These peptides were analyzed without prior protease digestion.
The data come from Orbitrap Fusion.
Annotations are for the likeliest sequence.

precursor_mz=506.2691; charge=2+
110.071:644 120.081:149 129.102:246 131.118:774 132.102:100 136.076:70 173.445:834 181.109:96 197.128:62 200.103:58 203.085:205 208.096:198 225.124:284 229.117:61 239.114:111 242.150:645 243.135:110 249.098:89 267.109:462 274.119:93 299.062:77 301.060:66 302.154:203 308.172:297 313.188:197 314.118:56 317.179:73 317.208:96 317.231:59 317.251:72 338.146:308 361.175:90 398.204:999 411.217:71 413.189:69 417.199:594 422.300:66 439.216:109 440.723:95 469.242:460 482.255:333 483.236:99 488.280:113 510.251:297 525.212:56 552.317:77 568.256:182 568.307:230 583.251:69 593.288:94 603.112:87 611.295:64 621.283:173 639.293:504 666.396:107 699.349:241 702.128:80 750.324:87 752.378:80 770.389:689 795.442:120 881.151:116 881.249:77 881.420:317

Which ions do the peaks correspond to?
y3	398.204
y7	770.389
b2	242.150
imm H	110.071
y4	469.242
y8-NH3	881.420
internal AHE	338.146
internal VAH	308.172
b2-NH3	225.124
y6	699.349
y5	568.307
internal AMV	302.154
b3	313.188
y2-H2O	243.135
internal MVAH	439.216
y1	132.102
b8++	440.723
y7-H2O	752.378

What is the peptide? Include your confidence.
LQAMVAHEL (very high, 99%)